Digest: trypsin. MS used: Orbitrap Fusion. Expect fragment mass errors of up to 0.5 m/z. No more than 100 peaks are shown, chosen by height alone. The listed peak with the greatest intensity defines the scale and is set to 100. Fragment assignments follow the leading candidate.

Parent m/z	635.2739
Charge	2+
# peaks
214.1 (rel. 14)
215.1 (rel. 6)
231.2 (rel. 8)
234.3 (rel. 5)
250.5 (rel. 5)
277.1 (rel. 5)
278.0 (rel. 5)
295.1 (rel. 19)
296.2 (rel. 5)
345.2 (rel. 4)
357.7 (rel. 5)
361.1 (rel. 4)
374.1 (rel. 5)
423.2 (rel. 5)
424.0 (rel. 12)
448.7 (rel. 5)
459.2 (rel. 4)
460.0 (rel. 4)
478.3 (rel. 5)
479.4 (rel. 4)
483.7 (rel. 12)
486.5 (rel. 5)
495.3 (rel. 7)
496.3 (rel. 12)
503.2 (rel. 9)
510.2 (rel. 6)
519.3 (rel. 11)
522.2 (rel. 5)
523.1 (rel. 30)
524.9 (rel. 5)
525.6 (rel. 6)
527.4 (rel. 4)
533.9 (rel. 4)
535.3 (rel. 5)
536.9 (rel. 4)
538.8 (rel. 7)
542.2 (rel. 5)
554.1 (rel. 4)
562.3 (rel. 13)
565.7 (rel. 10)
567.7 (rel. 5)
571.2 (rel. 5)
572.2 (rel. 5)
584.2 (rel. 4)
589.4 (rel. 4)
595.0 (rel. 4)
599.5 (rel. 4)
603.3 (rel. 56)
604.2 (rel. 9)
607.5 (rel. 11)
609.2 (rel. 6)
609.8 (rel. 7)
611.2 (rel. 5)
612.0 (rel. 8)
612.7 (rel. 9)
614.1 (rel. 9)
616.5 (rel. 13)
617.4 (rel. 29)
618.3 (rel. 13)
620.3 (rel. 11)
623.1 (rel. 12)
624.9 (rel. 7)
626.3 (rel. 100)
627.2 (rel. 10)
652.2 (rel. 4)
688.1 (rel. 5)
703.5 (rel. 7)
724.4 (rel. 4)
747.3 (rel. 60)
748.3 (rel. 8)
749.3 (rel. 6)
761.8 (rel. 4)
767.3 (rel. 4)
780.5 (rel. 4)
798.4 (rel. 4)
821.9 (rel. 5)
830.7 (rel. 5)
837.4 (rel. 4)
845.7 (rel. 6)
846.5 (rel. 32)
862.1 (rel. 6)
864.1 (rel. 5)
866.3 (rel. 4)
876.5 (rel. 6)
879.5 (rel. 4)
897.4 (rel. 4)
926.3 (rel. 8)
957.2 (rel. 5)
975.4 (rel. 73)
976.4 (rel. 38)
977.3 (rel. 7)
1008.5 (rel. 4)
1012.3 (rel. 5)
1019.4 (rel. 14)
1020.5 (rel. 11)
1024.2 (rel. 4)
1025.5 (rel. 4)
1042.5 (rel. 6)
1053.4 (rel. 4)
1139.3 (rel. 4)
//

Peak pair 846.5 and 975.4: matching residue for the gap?
The separation is 128.9, consistent with glutamate (E) at residue mass 129.0.

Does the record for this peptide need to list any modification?
Yes. Modification(s): oxidation on M2.

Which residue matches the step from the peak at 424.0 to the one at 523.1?
The interval measures 99.1 and matches valine (V), residue mass 99.1.

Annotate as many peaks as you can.
  374.1 y3 +QAR
  503.2 y4 +E
  747.3 y6 +DE
  846.5 y7 +V
  975.4 y8 +E
  295.1 b2 +FM[Oxidation]
  424.0 b3 +E
  523.1 b4 +V
  767.3 b6 +DE
  277.1 b2-H2O
  495.3 a4
  626.3 prec-H2O²⁺
  748.3 y6 isotope
  976.4 y8 isotope

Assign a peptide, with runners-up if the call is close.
{"FM[Oxidation]EVDEEQAR": "98%"}

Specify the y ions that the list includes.
y3, y4, y6, y7 and y8.

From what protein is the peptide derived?
S1 motif domain-containing protein (KP509_32G044800, A0A8T2QUX6), residues 239 to 248 (shared; other genes: 1).